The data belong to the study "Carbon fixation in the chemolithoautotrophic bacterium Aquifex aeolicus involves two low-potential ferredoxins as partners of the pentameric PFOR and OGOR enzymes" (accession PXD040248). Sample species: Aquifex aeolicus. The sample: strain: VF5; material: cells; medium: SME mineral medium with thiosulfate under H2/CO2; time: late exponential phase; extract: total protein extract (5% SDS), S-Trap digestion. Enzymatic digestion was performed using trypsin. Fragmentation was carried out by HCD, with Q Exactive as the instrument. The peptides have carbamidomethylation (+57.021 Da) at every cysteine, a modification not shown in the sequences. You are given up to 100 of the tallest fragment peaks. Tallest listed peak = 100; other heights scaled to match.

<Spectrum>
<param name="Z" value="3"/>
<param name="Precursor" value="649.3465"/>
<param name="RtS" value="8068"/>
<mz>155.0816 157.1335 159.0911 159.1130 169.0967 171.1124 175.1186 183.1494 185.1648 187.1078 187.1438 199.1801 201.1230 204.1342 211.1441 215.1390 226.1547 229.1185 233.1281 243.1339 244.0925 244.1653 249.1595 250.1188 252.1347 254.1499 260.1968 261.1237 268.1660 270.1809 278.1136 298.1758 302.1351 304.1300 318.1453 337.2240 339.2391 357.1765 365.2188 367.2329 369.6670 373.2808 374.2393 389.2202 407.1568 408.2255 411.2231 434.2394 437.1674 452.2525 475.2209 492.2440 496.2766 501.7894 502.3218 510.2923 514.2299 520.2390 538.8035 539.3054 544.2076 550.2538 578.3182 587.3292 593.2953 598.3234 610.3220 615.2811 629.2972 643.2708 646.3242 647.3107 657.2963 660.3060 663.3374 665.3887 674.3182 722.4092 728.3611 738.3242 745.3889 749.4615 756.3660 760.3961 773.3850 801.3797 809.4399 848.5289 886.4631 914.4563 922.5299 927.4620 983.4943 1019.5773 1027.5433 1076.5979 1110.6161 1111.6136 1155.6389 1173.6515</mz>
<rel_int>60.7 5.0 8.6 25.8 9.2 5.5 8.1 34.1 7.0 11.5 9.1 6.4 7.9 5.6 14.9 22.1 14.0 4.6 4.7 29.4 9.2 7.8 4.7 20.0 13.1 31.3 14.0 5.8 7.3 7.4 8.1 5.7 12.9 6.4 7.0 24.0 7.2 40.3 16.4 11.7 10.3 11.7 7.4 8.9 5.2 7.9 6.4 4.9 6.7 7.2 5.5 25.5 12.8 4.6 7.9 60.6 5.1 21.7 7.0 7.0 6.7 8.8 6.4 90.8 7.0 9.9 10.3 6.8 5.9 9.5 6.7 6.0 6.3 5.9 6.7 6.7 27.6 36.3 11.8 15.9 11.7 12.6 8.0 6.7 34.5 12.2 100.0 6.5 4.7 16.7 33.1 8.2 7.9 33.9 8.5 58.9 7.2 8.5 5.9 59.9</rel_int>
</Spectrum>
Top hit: IENYPGVPGPLSGYELLK - confident, 99%
Modified residues: none
Molecular formula: C91H140N20O27
Theoretical neutral mass: 1945.0197 Da
Mass error: -1.0 ppm
Explained intensity: 69%
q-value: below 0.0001
Observed mass: 1945.018 Da
Order not fixed by the main ion series: I1-E2, P5-G6, L17-K18
What each peak is: 809.4399 y7 | 587.3292 y11++ | 155.0816 internal-PG | 510.2923 y9++ | 1173.6515 y11 | 1076.5979 y10 | 357.1765 b3 | 722.4092 y6 | 773.3850 b7 | 183.1494 internal-PL-CO | 1019.5773 y9 | 922.5299 y8 | 254.1499 internal-PGV | 243.1339 b2 | 674.3182 b6 | 492.2440 a4 | 215.1390 a2 | 520.2390 b4 | 250.1188 internal-NY-CO | 365.2188 internal-PGPL | 211.1441 internal-PL | 260.1968 y2 | 252.1347 internal-PGP | 745.3889 a7 | 373.2808 y3 | 244.0925 internal-EN | 187.1438 y3++ | 927.4620 b9 | 278.1136 internal-NY | 502.3218 y4 | 408.2255 internal-PGVPG | 201.1230 internal-LS | 268.1660 internal-GPL | 452.2525 internal-PGPLS | 539.3054 y10++ M+1 | 318.1453 internal-YPG | 538.8035 y10++ | 665.3887 y5 | 646.3242 a6 | 437.1674 internal-SGYE | 578.3182 y11-H2O++ | 1155.6389 y11-H2O | 261.1237 internal-YP | 298.1758 internal-PLS | 407.1568 internal-ENY | 233.1281 internal-YP-CO